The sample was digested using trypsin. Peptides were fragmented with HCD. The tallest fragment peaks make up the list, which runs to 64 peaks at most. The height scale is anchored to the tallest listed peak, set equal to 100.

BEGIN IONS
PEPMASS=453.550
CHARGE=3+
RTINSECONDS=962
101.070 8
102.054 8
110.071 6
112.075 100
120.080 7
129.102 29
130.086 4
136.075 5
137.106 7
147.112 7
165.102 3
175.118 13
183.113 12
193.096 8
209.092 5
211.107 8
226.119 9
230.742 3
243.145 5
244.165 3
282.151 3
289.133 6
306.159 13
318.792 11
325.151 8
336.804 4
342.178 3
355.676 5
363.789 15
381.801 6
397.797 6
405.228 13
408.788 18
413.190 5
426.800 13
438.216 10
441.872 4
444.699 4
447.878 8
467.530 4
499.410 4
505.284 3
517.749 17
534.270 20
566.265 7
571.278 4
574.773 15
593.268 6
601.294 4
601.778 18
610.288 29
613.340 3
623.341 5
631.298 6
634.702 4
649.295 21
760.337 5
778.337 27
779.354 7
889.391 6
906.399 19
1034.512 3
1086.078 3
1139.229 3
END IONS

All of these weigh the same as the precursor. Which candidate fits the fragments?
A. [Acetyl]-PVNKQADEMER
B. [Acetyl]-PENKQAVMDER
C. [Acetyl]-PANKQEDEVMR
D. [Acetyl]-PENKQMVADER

Best fit: C
Count of matched b and y ions: 2 for A, 5 for B, 14 for C and 2 for D.

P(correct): 0.99
Peak assignments:
y1 +R: 175.118
y2 +M: 306.159
y3 +V: 405.228
y4 +E: 534.270
y5 +D: 649.295
y6 +E: 778.337
y7 +Q: 906.399
y8++ +K: 517.749
y9++ +N: 574.773
y10++ +A: 610.288
b2 +[Acetyl]-PA: 211.107
b3 +N: 325.151
b6++ +KQE: 355.676
b7++ +D: 413.190
y2-NH3: 289.133
y6-H2O: 760.337
y7-H2O++: 444.699
y10-NH3++: 601.778
b2-H2O: 193.096
b5-H2O++: 282.151
a1: 112.075
a2: 183.113
parent-NH3+++: 447.878
internal-NK: 243.145
imm Q: 101.070
imm E: 102.054